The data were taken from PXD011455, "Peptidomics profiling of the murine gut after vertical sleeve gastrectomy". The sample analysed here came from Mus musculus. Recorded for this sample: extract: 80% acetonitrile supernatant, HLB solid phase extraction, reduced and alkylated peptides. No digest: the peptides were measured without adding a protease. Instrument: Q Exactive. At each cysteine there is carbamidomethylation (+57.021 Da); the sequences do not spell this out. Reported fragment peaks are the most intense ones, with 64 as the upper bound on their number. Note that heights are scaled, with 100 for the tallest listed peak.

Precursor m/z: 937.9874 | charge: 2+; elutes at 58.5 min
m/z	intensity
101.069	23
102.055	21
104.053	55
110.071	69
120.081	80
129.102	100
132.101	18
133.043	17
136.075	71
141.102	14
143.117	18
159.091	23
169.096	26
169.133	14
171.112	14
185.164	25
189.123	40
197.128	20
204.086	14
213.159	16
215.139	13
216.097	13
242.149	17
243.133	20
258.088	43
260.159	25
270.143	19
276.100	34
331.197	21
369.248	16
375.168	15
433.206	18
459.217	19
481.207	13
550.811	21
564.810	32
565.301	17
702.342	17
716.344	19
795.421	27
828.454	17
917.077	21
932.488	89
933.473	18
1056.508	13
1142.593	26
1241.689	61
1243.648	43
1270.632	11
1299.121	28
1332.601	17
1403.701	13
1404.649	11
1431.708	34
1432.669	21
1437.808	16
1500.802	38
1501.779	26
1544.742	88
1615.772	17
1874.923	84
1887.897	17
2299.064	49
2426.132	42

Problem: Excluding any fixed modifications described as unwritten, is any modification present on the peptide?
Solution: No reportable modification.

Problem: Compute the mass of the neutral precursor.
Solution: 1873.960 Da, the result of (m/z minus 1.00728) times 2.

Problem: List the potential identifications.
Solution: GSMVGSITEERANVIAAGL (near certain)

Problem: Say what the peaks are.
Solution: [(102.055, "imm. E"), (104.053, "imm. M"), (132.101, "y_1"), (171.112, "y_2-H2O"), (189.123, "y_2"), (242.149, "y_3-H2O"), (258.088, "b_3-H2O"), (260.159, "y_3"), (276.100, "b_3"), (331.197, "y_4"), (375.168, "b_4"), (716.344, "b_14++"), (1243.648, "y_12"), (1500.802, "y_15")]

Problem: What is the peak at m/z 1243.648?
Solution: The m/z 1243.648 peak is y_12, meaning the last 12 residues (TEERANVIAAGL), charge 1+.

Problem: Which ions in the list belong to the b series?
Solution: b3, b4 and b14.